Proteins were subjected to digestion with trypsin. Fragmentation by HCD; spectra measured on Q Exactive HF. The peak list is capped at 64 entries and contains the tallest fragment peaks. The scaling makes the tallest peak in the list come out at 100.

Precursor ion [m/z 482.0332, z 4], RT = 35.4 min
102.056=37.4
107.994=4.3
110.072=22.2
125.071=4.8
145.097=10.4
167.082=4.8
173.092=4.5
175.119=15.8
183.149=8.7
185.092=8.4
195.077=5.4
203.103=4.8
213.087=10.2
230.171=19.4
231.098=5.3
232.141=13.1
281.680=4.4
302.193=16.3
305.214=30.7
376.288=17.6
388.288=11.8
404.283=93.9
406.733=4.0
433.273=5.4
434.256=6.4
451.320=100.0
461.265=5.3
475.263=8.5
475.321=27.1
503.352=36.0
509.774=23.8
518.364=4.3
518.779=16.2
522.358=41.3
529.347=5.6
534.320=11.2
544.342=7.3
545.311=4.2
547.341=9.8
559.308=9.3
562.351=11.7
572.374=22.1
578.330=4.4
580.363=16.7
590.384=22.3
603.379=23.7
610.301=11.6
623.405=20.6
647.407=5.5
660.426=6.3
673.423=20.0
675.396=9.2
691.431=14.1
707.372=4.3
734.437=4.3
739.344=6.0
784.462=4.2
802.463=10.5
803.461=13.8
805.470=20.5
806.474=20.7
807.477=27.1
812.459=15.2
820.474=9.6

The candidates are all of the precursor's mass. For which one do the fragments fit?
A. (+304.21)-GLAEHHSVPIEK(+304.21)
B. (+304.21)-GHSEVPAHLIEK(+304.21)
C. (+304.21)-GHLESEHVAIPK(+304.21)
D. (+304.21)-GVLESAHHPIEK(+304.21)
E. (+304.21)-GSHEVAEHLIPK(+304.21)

A.

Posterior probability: 99%
Annotated peaks: [(102.056, "imm(E)"), (110.072, "imm(H)"), (281.680, "y2-18^2"), (305.214, "intact tag"), (406.733, "b5^2"), (451.320, "y1"), (475.263, "b6^2"), (475.321, "b2"), (509.774, "b7-18^2"), (518.364, "a3"), (518.779, "b7^2"), (559.308, "b8-18^2"), (562.351, "y2-18"), (580.363, "y2"), (647.407, "a4"), (675.396, "b4"), (784.462, "a5"), (812.459, "b5")]